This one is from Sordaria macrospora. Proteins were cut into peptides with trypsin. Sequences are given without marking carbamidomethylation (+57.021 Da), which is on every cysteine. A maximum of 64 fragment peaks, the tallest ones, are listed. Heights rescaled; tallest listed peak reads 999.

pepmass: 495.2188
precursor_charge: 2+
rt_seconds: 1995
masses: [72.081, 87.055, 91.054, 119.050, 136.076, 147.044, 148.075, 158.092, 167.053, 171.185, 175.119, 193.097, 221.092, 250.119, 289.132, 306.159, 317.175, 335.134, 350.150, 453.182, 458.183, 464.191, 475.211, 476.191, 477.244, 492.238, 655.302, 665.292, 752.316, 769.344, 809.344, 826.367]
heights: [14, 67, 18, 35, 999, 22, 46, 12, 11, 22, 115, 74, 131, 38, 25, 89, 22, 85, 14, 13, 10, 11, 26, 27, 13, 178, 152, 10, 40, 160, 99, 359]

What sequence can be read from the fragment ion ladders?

The neutral mass of the precursor (m/z 495.2188, 2+) is 988.423 Da.

y series, C-terminal residue first, counted from water plus a proton (19.018):
y1 175.119: +156.101 = R
y2 306.159: +131.040 = M
y3 492.238: +186.079 = W
y4 655.302: +163.064 = Y
y5 769.344: +114.042 = N
y6 826.367: +57.023 = G
From the end of the y ladder to the whole peptide (MH+): 163.06 = Y

b-ion ladder, read starting at the N-terminus, from a single proton (1.007):
b2 221.092: +220.085 = a gap that fits G + Y (order open)
b3 335.134: +114.042 = N

Peptide match YGNYWMR; calc. mass 988.423 Da.

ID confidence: very strong, 99%
What each peak is:
175.119,y1
306.159,y2
492.238,y3
655.302,y4
769.344,y5
826.367,y6
221.092,b2
335.134,b3
158.092,y1-NH3
289.132,y2-NH3
475.211,y3-NH3
752.316,y5-NH3
809.344,y6-NH3
193.097,a2
350.150,internal-YW
464.191,internal-NYW
87.055,immonium N
136.076,immonium Y